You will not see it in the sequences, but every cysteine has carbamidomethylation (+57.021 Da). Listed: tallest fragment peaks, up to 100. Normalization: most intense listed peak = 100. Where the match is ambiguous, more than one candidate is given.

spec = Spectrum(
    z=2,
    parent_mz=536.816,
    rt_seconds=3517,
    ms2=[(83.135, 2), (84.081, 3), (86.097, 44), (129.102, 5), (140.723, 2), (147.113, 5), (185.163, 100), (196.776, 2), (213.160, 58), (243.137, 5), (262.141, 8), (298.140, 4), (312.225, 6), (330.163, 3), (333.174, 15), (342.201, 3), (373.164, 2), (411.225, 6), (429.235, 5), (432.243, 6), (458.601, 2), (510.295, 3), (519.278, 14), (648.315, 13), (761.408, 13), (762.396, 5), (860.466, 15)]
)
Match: VIVLESVADK
Certainty: likely, 70%
Runners-up: VLVLESVADK, long shot, 30%
Leucine and isoleucine cannot be told apart here.
Neutral mass: 1071.617 Da
Labelled peaks under the best match:
  84.08 imm K-17
  86.10 imm L/I
  129.10 y1-18
  147.11 y1
  185.16 a2
  213.16 b2
  262.14 y2
  312.23 b3
  330.16 internal LES
  333.17 y3
  342.20 internal VLE
  429.24 internal VLES
  432.24 y4
  519.28 y5
  648.32 y6
  761.41 y7
  860.47 y8

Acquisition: Organisms in this study: Streptococcus pneumoniae TIGR4 and Streptococcus pneumoniae D39. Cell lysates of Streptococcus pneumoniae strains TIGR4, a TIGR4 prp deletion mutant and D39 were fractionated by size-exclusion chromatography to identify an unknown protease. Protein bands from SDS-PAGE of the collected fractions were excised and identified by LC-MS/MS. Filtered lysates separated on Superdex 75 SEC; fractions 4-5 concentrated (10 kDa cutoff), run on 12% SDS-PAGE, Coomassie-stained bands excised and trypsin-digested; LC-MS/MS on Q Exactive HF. The proteins were cleaved with trypsin. MS instrument: Q Exactive HF.